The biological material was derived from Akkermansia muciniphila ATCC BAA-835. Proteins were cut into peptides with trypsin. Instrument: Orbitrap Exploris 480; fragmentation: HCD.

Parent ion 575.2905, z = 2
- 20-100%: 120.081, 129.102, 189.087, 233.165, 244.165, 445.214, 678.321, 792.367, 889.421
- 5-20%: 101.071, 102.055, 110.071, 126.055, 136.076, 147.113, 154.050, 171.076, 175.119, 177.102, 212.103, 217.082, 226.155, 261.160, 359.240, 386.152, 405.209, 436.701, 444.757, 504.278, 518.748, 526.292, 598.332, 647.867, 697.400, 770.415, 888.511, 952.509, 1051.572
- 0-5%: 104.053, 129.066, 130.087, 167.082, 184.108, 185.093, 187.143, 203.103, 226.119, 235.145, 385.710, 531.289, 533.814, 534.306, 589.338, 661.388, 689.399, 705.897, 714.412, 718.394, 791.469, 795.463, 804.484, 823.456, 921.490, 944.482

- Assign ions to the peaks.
  102.06 Imm-E; 120.08 Imm-F; 175.12 y1+; 184.11 internal PN-CO; 212.10 internal PN; 233.17 a2+; 261.16 b2+; 386.15 internal PNC[Propionamide]; 405.21 y3+; 436.70 y7-NH3++; 445.21 y7++; 504.28 y4+; 518.75 y8++; 678.32 y5+; 792.37 y6+; 889.42 y7+

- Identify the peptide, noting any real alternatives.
  LFPNC[Propionamide]VTER
Reliability: 0.90

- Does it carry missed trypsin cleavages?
  There are none.

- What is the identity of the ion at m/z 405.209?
  m/z 405.209 = y3+; the last 3 residues (TER), charge 1+.

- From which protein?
  site-specific DNA-methyltransferase (adenine-specific) (Amuc_1521, B2ULF5), residues 22 to 30.